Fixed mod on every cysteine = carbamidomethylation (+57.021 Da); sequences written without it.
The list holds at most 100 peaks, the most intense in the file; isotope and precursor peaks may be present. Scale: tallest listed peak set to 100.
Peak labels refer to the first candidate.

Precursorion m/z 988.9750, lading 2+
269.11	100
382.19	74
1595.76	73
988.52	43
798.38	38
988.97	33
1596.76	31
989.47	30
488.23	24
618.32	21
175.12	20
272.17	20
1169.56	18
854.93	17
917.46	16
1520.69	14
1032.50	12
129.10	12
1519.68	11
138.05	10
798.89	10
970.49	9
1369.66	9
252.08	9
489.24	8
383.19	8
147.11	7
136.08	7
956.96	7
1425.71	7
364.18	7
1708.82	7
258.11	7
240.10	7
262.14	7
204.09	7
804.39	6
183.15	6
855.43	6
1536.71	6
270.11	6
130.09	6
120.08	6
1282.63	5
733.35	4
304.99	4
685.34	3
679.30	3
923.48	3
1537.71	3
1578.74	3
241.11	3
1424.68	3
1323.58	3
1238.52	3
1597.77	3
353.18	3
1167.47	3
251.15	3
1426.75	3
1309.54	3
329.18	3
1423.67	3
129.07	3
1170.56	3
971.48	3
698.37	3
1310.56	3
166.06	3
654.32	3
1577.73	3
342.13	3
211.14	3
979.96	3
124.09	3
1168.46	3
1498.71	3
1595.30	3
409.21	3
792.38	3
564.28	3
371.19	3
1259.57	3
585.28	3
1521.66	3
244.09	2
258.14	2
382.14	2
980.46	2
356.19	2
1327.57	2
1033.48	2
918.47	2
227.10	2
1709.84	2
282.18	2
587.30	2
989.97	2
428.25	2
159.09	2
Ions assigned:
- 175.12: y1+
- 183.15: int(LP-CO)
- 211.14: int(LP)
- 227.10: int(PE)
- 241.11: a2+
- 244.09: int(NE)
- 251.15: int(HL)
- 269.11: b2+
- 270.11: b2+ isotope
- 364.18: b3-H2O+
- 382.19: b3+
- 383.19: b3+ isotope
- 564.28: int(PESLH)
- 585.28: y10++
- 618.32: y5+
- 679.30: int(PESLHD)
- 685.34: y12++
- 733.35: y6+
- 798.38: y14++
- 804.39: y7+
- 854.93: y15++
- 855.43: y15++ isotope
- 917.46: y8+
- 918.47: y8+ isotope
- 979.96: p-H2O++
- 980.46: p-H2O++ isotope
- 1032.50: y9+
- 1169.56: y10+
- 1170.56: y10+ isotope
- 1282.63: y11+
- 1369.66: y12+
- 1498.71: y13+
- 1577.73: y14-H2O+
- 1578.74: y14-NH3+
- 1595.76: y14+
- 1596.76: y14+ isotope
- 1597.77: y14+ 2nd isotope
Putative IDs:
1. MHLPESLHDLADNETVR - 99%
Modifications: none | Precursor mass error: -3.4 ppm | Matched intensity: 56% | Source protein: Synaptogyrin-4 (Syngr4, Q9Z1L2) | Protein positions: 1-17 | Organism: Mus musculus

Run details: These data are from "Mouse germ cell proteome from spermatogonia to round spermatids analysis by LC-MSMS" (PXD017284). Sample: Mus musculus. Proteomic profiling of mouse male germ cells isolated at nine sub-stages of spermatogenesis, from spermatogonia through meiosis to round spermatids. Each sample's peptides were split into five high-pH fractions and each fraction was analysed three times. Recorded for this sample: material: male germ cells; time: round spermatids; fraction: fraction 1. Cleavage enzyme: trypsin. Acquisition: HCD on Q Exactive HF.